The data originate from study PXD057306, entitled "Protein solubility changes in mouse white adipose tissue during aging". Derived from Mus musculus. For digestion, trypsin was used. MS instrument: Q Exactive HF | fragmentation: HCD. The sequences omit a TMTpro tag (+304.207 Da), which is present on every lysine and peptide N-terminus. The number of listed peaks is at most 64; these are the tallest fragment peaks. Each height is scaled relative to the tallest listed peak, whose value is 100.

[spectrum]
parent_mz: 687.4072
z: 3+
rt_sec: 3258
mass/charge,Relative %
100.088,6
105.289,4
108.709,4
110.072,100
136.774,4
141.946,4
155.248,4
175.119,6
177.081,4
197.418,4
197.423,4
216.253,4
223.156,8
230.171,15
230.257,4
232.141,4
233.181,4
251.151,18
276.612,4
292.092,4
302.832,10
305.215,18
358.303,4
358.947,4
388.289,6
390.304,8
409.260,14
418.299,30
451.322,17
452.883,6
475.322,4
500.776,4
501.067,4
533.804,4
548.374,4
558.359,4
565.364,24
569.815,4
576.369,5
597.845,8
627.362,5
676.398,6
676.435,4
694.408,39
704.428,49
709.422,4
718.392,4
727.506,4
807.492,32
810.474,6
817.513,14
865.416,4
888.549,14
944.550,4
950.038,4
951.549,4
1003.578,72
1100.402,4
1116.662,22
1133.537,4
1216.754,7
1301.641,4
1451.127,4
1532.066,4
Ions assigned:
| m/z | ion |
|---|---|
| 110.072 | imm. H |
| 223.156 | int. LH-CO |
| 251.151 | int. LH |
| 305.215 | tag ion |
| 390.304 | a1 |
| 418.299 | b1 |
| 451.322 | y1 |
| 475.322 | b2 |
| 548.374 | a3 |
| 558.359 | b3-H2O |
| 565.364 | y2 |
| 576.369 | b3 |
| 627.362 | b9²⁺ |
| 676.398 | y3-H2O |
| 676.435 | a4 |
| 694.408 | y3 |
| 704.428 | b4 |
| 807.492 | y4 |
| 817.513 | b5 |
| 888.549 | b6 |
| 944.550 | y5 |
| 1003.578 | b7 |
| 1116.662 | b8 |
Interpretation: LGTQLADLHLENK (99%)
Monoisotopic mass: 2059.1923 Da; Mass error: +3.6 ppm; Matched intensity: 71%; Backbone bonds with an ion: 12 of 12; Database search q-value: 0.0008; Species: Mus musculus